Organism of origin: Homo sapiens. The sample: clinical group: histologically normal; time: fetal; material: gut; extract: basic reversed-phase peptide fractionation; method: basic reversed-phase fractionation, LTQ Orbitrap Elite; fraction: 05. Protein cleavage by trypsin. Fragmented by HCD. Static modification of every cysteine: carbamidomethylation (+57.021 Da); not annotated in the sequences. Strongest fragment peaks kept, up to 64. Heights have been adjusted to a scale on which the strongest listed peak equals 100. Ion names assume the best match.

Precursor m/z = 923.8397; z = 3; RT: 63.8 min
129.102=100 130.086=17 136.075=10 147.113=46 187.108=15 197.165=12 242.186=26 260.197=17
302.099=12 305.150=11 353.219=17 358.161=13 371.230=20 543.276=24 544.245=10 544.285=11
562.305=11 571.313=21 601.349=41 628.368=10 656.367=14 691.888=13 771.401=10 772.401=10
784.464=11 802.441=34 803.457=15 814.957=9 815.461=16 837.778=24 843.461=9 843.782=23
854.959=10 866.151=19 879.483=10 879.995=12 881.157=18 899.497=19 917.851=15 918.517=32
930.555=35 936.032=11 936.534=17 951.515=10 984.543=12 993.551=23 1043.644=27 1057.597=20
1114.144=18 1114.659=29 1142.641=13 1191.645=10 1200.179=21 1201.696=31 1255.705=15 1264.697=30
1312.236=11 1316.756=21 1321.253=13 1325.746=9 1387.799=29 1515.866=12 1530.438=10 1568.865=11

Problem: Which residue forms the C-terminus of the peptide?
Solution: Lysine, written K.

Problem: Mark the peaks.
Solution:
147.113,y1
260.197,y2
802.441,y7
930.555,y8
1043.644,y9
1114.659,y10
1201.696,y11
601.349,y11^2+
814.957,y15^2+
879.483,y16^2+
936.032,y17^2+
993.551,y18^2+
1057.597,y19^2+
1114.144,y20^2+
242.186,b2
371.230,b3
543.276,b5
656.367,b6
784.464,b7
899.497,b8
571.313,b10^2+
691.888,b12^2+
984.543,b18^2+
129.102,y1-18
130.086,y1-17
1191.645,y22-17^2+
353.219,b3-18
562.305,b10-18^2+
854.959,b16-18^2+
628.368,a6
917.851,precursor-18^3+
302.099,EGD internal
358.161,DLE internal
815.461,y15^2+ 13C
936.534,y17^2+ 13C

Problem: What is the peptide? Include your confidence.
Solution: KLEGDLKDLELQADSAIKGREEAIK (near certain)

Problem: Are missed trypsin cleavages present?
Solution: Total missed: 4 (after K1, K7, K18 and R20).

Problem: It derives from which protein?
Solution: Myosin-11 (MYH11, P35749), residues 1621 to 1645.

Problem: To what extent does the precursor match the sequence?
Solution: The m/z should be 923.8379 in theory, so the error is +1.9 ppm.